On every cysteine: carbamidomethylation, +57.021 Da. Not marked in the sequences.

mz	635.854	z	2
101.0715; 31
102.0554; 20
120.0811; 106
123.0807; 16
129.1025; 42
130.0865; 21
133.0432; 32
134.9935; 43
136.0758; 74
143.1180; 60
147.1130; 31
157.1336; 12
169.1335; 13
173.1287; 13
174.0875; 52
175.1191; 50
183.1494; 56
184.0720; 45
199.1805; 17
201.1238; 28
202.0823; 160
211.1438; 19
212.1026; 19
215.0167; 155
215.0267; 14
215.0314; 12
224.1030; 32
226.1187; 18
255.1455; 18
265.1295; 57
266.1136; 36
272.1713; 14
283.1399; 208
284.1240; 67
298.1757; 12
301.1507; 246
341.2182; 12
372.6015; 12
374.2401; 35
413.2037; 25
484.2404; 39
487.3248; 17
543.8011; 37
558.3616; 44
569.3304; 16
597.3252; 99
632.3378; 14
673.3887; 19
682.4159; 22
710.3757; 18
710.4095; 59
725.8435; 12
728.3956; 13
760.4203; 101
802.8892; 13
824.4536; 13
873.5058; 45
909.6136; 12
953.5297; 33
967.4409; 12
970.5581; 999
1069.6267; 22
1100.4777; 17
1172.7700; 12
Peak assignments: 147.1130: y(1) +K, 374.2401: y(3) +LN, 487.3248: y(4) +L, 558.3616: y(5) +A, 673.3887: y(6) +D, 760.4203: y(7) +S, 873.5058: y(8) +L, 970.5581: y(9) +P, 1069.6267: y(10) +V, 202.0823: b(2) +NS, 301.1507: b(3) +V, 129.1025: y(1)-H2O, 130.0865: y(1)-NH3, 953.5297: y(9)-NH3, 184.0720: b(2)-H2O, 283.1399: b(3)-H2O, 284.1240: b(3)-NH3, 174.0875: a(2), 173.1287: internal-LS-CO, 183.1494: internal-PL-CO, 201.1238: internal-LS, 211.1438: internal-PL, 298.1757: internal-PLS, 341.2182: internal-LLN, 413.2037: internal-PLSD, 484.2404: internal-PLSDA, 597.3252: internal-PLSDAL
Ranked matches:
- NSVPLSDALLNK (0.99)
Chemical formula: C55H95N15O19 | Calculated mass: 1269.6929 Da | Intensity explained: 69% | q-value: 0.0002 | Precursor neutral mass: 1269.693 Da

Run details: The sample was obtained from Homo sapiens. Sample conditions: strain: HEK293; material: cell lysate pull-down (bound fraction); extract: nanotrap immunoprecipitation. Digestion protease: trypsin. The peptides were measured on Q Exactive HF. Fragments with a clear isotope pattern were recalculated as singly charged ions.